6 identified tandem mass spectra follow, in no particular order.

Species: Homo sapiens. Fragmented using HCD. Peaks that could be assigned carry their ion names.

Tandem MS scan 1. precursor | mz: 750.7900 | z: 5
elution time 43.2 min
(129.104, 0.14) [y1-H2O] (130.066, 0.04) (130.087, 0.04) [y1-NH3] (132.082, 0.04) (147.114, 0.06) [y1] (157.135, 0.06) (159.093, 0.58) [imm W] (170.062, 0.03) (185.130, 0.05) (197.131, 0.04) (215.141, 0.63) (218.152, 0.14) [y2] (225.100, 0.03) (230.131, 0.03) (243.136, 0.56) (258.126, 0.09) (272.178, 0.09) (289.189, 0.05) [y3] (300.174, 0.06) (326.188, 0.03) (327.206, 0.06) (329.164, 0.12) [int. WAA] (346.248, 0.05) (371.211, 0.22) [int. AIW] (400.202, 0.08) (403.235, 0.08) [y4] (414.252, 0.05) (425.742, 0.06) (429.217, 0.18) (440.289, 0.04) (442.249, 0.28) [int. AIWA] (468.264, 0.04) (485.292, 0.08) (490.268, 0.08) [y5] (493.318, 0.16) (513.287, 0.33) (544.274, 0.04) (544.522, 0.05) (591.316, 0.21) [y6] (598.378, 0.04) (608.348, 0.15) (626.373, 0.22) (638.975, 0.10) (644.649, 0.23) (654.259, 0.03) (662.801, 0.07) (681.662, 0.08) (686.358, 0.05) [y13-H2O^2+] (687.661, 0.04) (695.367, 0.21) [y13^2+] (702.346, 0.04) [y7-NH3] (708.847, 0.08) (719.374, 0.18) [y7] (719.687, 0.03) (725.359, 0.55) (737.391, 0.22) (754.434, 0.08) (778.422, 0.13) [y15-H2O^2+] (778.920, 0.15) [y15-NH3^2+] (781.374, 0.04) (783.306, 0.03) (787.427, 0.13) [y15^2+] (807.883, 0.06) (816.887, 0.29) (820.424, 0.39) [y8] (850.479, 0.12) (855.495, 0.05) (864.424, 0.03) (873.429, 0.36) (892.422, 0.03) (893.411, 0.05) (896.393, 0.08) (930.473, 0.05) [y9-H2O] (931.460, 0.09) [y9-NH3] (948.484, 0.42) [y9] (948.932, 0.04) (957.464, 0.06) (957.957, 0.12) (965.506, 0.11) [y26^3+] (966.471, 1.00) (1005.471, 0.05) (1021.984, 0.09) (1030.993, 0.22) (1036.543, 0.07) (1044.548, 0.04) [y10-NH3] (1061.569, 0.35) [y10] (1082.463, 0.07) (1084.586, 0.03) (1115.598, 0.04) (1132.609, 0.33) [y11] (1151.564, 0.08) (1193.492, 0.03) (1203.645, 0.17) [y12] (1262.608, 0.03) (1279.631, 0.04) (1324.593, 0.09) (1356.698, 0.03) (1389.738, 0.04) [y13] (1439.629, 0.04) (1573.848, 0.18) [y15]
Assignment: SMINNPAKEISYENTQISRAIWAALQTQTSNAAK - very likely, 90%

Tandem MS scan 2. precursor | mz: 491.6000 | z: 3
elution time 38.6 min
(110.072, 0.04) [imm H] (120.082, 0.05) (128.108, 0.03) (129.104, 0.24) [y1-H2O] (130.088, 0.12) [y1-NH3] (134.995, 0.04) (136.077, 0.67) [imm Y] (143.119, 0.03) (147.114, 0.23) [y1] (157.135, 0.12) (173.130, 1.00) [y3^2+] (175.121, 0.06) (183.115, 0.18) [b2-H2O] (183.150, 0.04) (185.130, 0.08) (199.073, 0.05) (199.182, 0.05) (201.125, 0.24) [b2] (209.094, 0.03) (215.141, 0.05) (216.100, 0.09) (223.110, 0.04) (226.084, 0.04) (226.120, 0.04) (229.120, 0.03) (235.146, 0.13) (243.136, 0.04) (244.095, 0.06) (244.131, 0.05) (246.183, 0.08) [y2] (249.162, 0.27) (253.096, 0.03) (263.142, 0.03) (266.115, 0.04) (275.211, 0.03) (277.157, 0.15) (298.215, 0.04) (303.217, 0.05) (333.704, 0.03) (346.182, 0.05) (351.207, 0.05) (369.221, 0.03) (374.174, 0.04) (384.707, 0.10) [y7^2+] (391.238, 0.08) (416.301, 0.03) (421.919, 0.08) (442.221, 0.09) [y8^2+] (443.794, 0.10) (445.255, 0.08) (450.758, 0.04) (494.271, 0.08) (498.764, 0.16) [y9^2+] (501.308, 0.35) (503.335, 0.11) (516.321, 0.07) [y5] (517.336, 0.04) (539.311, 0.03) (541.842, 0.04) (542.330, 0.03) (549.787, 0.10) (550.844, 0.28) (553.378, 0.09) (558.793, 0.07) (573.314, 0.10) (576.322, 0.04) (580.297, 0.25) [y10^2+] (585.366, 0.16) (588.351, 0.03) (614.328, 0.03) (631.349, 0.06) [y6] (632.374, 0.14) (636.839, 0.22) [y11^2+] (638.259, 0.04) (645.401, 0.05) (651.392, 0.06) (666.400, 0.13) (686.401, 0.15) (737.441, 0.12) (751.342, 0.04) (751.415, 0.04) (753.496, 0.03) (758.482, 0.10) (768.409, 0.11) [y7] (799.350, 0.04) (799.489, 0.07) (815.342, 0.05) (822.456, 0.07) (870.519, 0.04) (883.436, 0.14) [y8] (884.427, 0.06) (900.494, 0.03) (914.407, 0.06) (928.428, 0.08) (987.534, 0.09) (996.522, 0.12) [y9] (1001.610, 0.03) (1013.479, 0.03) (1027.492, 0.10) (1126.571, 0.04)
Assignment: SLLYLDHN(deam)GNVVK - near certain, 98%

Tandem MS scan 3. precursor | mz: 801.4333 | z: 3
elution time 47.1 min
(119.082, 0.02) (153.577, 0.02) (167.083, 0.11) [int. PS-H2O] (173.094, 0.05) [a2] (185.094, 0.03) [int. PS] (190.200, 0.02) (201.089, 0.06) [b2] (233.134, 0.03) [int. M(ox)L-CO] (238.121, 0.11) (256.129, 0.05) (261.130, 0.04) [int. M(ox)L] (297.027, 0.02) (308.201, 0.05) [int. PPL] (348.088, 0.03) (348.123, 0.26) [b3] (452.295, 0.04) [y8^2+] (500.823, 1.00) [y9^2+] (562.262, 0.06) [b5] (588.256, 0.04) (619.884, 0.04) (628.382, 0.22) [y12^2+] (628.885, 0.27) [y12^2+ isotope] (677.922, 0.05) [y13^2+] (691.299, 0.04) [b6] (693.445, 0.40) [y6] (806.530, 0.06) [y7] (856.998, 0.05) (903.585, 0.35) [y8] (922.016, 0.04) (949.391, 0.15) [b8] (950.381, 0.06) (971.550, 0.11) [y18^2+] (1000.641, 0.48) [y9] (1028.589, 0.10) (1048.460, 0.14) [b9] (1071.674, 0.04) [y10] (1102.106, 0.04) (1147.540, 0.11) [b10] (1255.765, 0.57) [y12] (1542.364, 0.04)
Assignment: AEM(ox)LTEEEVVPSAPPLPVRPPK - near certain, 99%

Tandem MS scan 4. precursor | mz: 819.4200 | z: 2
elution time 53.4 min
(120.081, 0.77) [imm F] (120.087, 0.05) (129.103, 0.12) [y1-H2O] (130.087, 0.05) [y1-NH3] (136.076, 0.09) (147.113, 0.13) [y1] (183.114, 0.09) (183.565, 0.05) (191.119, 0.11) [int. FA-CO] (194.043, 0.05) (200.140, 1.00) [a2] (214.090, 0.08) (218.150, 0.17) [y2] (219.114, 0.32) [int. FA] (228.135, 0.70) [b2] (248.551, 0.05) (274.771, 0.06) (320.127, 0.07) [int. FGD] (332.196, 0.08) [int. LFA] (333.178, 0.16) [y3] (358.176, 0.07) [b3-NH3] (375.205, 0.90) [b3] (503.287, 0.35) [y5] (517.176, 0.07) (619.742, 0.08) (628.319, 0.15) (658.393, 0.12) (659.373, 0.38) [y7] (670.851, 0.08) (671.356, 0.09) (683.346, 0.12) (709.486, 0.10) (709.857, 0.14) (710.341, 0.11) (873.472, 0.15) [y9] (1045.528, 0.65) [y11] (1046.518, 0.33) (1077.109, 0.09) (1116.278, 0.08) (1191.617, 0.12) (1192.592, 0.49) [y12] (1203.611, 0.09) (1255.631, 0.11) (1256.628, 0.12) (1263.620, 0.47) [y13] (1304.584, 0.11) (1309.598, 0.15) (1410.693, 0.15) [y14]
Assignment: NLFAFGDVDGVGIN(deam)AK - near certain, 99%

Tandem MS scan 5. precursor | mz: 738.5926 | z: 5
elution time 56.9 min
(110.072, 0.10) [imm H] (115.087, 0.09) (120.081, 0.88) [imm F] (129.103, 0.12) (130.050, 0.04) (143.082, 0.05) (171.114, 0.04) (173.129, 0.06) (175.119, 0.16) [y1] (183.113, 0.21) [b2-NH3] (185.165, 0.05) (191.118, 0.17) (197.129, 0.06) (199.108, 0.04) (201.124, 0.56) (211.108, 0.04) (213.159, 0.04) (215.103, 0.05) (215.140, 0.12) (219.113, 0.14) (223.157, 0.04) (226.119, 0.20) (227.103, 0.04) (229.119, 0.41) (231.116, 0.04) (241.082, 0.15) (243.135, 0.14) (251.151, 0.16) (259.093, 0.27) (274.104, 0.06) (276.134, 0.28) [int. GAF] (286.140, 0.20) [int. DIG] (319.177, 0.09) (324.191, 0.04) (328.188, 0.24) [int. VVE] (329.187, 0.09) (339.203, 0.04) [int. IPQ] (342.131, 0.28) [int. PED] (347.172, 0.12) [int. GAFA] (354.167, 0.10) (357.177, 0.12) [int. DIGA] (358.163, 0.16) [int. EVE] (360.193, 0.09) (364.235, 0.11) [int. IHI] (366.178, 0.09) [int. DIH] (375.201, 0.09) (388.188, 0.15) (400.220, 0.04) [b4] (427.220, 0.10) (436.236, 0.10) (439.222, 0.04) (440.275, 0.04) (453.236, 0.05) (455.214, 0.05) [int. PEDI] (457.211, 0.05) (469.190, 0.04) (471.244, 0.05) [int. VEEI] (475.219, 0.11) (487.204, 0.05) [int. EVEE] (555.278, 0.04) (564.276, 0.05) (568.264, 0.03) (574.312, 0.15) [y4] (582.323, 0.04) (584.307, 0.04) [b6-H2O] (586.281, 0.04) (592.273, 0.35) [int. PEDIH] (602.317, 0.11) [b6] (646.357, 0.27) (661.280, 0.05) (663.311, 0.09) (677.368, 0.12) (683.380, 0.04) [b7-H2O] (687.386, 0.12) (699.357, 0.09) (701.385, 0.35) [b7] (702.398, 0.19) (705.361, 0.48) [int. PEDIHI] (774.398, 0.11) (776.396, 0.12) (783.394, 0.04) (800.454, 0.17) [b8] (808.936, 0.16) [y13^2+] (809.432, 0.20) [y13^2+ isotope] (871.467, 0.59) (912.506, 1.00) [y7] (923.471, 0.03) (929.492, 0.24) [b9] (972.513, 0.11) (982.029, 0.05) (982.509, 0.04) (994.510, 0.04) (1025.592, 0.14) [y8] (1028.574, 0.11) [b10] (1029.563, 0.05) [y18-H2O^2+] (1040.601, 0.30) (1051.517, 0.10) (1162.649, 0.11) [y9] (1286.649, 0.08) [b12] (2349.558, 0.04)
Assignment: KAAETTVVEVEEIVDIGAFAPEDIHIPQIYVHR - very likely, 90%

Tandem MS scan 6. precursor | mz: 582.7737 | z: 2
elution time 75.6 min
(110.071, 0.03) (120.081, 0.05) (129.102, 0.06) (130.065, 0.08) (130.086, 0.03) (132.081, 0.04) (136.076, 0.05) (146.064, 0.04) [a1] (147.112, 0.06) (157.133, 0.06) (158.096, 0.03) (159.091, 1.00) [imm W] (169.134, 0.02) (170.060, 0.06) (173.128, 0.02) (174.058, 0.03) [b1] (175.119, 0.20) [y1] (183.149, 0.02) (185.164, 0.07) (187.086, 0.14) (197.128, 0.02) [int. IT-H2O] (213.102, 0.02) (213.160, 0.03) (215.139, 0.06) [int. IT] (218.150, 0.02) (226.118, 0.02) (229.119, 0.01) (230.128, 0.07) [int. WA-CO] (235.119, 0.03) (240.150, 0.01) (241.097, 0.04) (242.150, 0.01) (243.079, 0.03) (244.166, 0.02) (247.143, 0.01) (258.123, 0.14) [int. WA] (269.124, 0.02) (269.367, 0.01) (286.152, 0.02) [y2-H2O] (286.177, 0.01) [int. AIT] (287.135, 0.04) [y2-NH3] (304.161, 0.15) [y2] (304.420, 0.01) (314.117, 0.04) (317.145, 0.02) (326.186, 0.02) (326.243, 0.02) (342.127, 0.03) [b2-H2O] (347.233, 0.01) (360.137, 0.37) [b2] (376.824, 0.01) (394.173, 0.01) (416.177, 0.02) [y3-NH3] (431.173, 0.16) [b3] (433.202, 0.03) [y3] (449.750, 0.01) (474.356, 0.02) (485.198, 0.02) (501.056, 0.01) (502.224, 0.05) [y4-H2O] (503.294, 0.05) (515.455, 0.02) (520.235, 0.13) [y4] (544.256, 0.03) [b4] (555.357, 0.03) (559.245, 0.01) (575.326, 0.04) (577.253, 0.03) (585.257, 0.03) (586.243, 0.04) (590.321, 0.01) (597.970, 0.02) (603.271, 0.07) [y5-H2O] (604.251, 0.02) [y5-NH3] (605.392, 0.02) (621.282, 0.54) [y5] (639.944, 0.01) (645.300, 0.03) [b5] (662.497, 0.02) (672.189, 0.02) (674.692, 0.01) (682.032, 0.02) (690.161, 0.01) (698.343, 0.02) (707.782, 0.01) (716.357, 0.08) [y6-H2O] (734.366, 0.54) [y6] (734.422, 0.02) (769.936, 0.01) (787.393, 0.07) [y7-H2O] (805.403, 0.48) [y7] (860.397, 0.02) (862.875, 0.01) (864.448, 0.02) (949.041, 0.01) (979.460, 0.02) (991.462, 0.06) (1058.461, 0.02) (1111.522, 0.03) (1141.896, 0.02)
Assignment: (ac)-MWAITSEER - near certain, 99%